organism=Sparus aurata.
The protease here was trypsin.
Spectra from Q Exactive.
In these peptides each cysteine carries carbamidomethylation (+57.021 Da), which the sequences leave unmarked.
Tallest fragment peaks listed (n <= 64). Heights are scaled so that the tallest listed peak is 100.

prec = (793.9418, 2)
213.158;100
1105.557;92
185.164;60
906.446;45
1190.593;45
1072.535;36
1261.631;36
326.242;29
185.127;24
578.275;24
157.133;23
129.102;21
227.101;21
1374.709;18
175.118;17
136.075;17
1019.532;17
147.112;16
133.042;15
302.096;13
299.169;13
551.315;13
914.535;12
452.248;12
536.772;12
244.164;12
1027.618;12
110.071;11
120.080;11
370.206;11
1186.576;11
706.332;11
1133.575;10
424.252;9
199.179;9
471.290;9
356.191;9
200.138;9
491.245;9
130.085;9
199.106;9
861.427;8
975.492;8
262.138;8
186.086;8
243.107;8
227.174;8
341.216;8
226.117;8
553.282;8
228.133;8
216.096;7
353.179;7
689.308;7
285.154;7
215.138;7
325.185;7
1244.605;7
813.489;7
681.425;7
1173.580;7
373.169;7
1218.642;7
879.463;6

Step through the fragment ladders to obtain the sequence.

Precursor record: m/z 793.9418 | charge 2+ | neutral mass 1585.869 Da.

Reading the y ions from the C-terminus, with water plus a proton (19.018) as the start:
y1 147.112: +128.094 = K
y2 262.138: +115.026 = D
y4 491.245: +229.107 = possibly Q + T (order not shown)
y5 578.275: +87.030 = S
y6 706.332: +128.057 = Q
y8 906.446: +200.114 = possibly L/I + S, or T + V (order not shown)
y9 1019.532: +113.086 = L/I
y10 1133.575: +114.043 = N
y11 1190.593: +57.018 = G
y12 1261.631: +71.038 = A
y13 1374.709: +113.078 = L/I
From the end of the y ladder to the whole peptide (MH+): 212.17 = possibly L/I + V (order not shown)

b ions in order from the N-terminus, measured from a proton (1.007):
b2 213.158: +212.151 = possibly L/I + V (order not shown)
b3 326.242: +113.084 = L/I
b(n) 681.425: +355.183 = an unassigned stretch

Together the steps give <gap 212.151>LAGNL<gap 200.114>QS<gap 229.107>DK, with each open stretch written as its mass. Leu and Ile weigh the same, so both are written L.

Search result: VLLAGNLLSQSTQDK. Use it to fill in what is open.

The gap of 212.151 is VL, calculated 212.152.
The gap of 200.114 is LS, calculated 200.116.
The gap of 229.107 is TQ, calculated 229.106.
Peptide mass: 1585.868 Da (calculated).

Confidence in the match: 0.99
Peaks accounted for: y1 at 147.112; y2 at 262.138; y4 at 491.245; y5 at 578.275; y6 at 706.332; y8 at 906.446; y9 at 1019.532; y10 at 1133.575; y11 at 1190.593; y12 at 1261.631; y13 at 1374.709; b2 at 213.158; b3 at 326.242; b7 at 681.425; y1-H2O at 129.102; y1-NH3 at 130.085; y3-NH3 at 373.169; y6-NH3 at 689.308; y12-NH3 at 1244.605; b6-NH3 at 551.315; a2 at 185.164; internal LA-CO at 157.133; internal LA at 185.127; internal LL-CO at 199.179; internal NL-CO at 200.138; internal SQ at 216.096; internal LL at 227.174; internal NL at 228.133; internal AGN at 243.107; internal GNL at 285.154; internal NLL at 341.216; internal LAGN at 356.191